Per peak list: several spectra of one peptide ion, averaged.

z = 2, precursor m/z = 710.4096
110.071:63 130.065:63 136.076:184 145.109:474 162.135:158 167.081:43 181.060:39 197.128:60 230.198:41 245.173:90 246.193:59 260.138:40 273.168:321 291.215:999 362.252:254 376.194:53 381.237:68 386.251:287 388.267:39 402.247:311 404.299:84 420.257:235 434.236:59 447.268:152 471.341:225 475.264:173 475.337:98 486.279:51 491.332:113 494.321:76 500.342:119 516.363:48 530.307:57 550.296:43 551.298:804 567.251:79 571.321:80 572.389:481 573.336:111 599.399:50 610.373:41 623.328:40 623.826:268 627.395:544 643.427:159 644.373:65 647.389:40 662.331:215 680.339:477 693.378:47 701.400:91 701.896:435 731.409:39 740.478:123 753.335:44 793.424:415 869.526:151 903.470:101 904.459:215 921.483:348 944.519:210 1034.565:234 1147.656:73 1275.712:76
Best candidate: (+144.10)-QLIQLEMEK(+144.10) 0.99
Molecular formula: C57[13C]6H110N14[15N]2O18S
Matched intensity: 65%
Marked peaks:
| m/z | ion |
|---|---|
| 145.109 | cleaved tag |
| 245.173 | a1 |
| 273.168 | b1 |
| 291.215 | y1 |
| 386.251 | b2 |
| 402.247 | y2-H2O |
| 420.257 | y2 |
| 471.341 | a3 |
| 551.298 | y3 |
| 599.399 | a4 |
| 610.373 | b4-NH3 |
| 627.395 | b4 |
| 662.331 | y4-H2O |
| 680.339 | y4 |
| 701.400 | precursor-H2O^2 |
| 701.896 | precursor-NH3^2 |
| 740.478 | b5 |
| 793.424 | y5 |
| 869.526 | b6 |
| 903.470 | y6-H2O |
| 904.459 | y6-NH3 |
| 921.483 | y6 |
| 1034.565 | y7 |
| 1147.656 | y8 |

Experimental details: The sample comes from Plasmodium falciparum. Fragmentation mode: HCD.